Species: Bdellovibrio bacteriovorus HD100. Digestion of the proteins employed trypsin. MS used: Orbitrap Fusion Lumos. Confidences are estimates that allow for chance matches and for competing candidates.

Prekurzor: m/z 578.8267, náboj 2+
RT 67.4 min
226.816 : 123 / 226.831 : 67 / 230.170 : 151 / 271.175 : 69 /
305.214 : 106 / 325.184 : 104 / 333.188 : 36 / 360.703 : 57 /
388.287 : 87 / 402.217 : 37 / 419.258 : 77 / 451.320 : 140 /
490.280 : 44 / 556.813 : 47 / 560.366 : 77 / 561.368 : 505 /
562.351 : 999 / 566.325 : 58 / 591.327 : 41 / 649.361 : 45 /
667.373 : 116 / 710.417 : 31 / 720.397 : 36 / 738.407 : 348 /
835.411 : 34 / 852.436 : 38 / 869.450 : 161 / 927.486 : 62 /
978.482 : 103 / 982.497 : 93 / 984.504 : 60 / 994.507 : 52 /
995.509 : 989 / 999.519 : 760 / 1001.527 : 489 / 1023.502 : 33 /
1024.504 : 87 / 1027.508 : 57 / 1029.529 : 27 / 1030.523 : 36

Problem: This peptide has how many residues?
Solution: Residue count: 7.

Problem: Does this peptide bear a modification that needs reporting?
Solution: Yes. Modification list: a TMTpro tag on the N-terminus.

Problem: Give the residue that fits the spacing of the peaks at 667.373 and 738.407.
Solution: The gap comes to 71.034. The residue that fits is alanine (A), residue mass 71.037.

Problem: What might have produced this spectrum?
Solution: (tmtpro)-NFTAMLR, probability 99%

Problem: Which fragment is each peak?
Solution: 738.41 [b4], 869.45 [b5], 667.37 [b3], 305.21 [cleaved tag], 419.26 [b1], 271.18 [y2-NH3], 566.33 [b2], 649.36 [b3-H2O], 490.28 [y4], 591.33 [y5], 402.22 [y3-NH3], 720.40 [b4-H2O], 710.42 [a4]

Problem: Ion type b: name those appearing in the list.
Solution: b1, b2, b3, b4 and b5.